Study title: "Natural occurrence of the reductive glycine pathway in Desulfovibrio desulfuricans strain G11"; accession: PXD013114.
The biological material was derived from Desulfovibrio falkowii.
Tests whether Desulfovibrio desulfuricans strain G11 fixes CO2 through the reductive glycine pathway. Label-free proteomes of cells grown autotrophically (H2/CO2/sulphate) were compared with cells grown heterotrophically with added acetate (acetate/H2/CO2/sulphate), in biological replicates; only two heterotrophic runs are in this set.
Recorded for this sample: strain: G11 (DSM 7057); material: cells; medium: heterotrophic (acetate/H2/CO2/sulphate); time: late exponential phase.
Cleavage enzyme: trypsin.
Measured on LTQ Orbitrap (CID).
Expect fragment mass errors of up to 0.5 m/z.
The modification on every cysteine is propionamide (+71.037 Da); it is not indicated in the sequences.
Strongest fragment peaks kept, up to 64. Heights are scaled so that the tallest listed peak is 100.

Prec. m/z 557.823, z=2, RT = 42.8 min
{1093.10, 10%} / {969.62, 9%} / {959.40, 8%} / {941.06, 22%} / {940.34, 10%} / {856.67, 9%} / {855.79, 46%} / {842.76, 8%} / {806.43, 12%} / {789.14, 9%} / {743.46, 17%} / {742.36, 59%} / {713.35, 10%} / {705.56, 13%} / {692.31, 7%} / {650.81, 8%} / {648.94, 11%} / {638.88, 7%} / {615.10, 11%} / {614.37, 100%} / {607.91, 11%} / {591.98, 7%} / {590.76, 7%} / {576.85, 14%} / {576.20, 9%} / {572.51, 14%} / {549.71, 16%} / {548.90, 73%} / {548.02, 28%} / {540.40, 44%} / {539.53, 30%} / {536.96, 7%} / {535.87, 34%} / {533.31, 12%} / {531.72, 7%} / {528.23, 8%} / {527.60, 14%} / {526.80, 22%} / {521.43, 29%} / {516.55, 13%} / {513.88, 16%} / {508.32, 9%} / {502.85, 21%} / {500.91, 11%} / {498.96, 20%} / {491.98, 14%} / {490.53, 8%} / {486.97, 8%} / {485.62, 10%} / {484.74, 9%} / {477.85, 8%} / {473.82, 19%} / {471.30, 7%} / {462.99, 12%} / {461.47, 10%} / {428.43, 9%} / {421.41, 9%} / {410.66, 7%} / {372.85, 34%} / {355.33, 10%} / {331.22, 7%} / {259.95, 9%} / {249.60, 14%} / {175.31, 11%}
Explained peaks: 614.37 y5, 548.90 parent-H2O++, 742.36 y6, 855.79 y7, 743.46 y6 isotope, 175.31 y1, 940.34 b8, 355.33 b3-H2O, 428.43 y7++, 856.67 y7 isotope, 259.95 b2
Sequence: MKLKPLNDR (prob. 95%)
Modifications: none | Molecular formula: C48H87N15O13S | Calculated monoisotopic mass: 1113.6328 Da | Share of listed intensity explained: 33% | From protein: Co-chaperonin GroES (groES, A0ABQ0E6B4) | Location: 1-9 | Measured neutral mass: 1113.631 Da